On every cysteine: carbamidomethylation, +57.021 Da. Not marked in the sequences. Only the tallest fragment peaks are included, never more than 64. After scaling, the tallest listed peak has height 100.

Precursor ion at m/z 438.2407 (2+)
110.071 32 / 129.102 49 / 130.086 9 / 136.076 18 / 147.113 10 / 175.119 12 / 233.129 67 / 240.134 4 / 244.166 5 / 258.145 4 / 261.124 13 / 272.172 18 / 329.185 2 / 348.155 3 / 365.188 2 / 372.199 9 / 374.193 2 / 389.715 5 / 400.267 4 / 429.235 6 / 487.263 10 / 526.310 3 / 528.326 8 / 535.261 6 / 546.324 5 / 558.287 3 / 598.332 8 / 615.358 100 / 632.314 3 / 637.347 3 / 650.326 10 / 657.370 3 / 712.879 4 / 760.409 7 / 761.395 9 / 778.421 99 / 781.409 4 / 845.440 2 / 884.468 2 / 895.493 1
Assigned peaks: y1 +K 147.11, y2 +P 244.17, y3 +R 400.27, y4 +Q 528.33, y5 +S 615.36, y6 +Y 778.42, y6(2+) 389.72, b2 +PY 261.12, b3 +S 348.16, b5 +QR 632.31, b6(2+) +P 365.19, y1-H2O 129.10, y1-NH3 130.09, y5-NH3 598.33, y6-H2O 760.41, y6-NH3 761.40, a2 233.13, prec-H2O(2+) 429.24, int. SQR 372.20, int. YSQR 535.26, imm(Y) 136.08
Proposed sequence: PYSQRPK
Match probability: 99%
Other contenders: none found
Modified residues: none
Chemical formula: C39H62N12O11
Theoretical neutral mass: 874.4661 Da
Precursor mass error: +0.9 ppm
Share of listed intensity explained: 78%
Backbone bonds with an ion: 6 of 6
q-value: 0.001
Measured neutral mass: 874.467 Da

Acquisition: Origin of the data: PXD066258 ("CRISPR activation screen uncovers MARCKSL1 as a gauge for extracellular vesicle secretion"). The sample is from Homo sapiens. Digestion enzyme: trypsin. Fragmented by HCD.